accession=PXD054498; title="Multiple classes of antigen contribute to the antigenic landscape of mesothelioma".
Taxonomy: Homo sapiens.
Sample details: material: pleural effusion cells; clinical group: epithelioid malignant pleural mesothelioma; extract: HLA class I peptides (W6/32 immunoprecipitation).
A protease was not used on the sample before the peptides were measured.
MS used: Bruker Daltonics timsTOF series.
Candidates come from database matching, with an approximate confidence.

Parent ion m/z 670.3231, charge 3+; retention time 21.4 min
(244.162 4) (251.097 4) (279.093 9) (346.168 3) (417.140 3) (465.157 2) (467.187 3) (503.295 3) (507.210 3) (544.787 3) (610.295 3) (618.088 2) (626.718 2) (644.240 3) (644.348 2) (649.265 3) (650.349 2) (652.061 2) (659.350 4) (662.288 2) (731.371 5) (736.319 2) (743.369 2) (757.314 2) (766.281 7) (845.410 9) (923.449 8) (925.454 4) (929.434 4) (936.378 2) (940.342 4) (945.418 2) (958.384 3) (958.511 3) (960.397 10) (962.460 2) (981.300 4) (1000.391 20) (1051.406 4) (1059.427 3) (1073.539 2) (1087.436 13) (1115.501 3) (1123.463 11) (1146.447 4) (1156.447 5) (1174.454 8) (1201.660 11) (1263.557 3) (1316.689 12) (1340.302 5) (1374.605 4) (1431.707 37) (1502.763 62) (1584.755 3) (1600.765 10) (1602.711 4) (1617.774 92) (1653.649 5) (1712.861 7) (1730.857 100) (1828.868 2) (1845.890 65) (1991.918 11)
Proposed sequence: YDLDADDINSRVEMKPK, probability 99%
Formula: C85H137N23O31S; Monoisotopic mass: 2007.9572 Da; Matched intensity: 68%; Taxon: Homo sapiens; Measured neutral mass: 2007.947 Da
Assigned peaks: y2 (244.162) | y4 (503.295) | y9++ (544.787) | y10 (1201.660) | y11 (1316.689) | y12 (1431.707) | y13 (1502.763) | y14 (1617.774) | y15 (1730.857) | y16 (1845.890) | y16++ (923.449) | b2 (279.093) | b4 (507.210) | y11-NH3++ (650.349) | y13-NH3++ (743.369) | y14-NH3 (1600.765) | y15-H2O (1712.861) | y16-NH3 (1828.868) | a2 (251.097)
Looks chimeric with: DTYDDRAYSSF (2+), giving y8 (960.397) | b8 (1000.391) | b9 (1087.436) | y9 (1123.463) | b10 (1174.454)